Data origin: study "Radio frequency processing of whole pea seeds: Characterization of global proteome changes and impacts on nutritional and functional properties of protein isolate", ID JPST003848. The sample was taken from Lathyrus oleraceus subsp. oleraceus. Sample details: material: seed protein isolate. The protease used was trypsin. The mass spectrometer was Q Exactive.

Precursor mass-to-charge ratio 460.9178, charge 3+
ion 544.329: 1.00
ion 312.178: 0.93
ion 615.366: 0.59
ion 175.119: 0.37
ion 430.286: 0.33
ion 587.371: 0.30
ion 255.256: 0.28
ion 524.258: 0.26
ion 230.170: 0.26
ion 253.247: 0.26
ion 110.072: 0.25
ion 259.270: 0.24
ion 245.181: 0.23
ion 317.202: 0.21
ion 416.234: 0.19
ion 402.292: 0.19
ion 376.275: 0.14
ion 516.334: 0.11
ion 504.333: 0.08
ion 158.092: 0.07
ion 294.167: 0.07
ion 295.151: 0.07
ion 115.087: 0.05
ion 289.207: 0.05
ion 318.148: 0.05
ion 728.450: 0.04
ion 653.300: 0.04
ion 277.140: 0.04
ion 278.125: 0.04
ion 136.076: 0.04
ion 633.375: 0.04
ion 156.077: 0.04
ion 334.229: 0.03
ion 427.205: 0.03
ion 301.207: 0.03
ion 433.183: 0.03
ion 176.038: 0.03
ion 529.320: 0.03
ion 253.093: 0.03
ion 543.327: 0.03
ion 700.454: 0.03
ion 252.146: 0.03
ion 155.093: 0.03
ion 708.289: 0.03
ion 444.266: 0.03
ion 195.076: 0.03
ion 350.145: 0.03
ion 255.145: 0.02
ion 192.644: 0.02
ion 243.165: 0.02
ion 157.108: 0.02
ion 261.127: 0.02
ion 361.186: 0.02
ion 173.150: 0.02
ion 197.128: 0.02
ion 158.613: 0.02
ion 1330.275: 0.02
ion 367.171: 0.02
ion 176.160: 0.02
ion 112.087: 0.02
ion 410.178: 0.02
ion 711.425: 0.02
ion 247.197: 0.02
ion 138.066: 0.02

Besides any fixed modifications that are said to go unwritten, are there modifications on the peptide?
Yes. What should be reported: a TMT 6/10/11-plex tag on the N-terminus.

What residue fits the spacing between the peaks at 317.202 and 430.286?
A residue mass of 113.084, that of leucine or isoleucine (L/I), matches the observed gap of 113.084.

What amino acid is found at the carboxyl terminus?
The residue is arginine (R).

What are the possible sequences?
[TMT6plex]-SINALEPDHR
Chance of being right: 99%

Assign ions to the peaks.
imm H 110.072, imm R-NH3 112.087, y1-H2O 157.108, y1-NH3 158.092, y1 175.119, whole tag 230.170, internal DH 253.093, a1 289.207, y2-H2O 294.167, y2-NH3 295.151, y2 312.178, b1 317.202, y5-H2O²⁺ 318.148, internal PDH 350.145, a2 402.292, y3-NH3 410.178, y3 427.205, b2 430.286, a3 516.334, y4 524.258, b3 544.329, a4 587.371, b4 615.366, y5 653.300, a5 700.454, b5-NH3 711.425, b5 728.450

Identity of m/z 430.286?
m/z 430.286 is identified as b2, representing the first 2 residues (SI), charge 1+.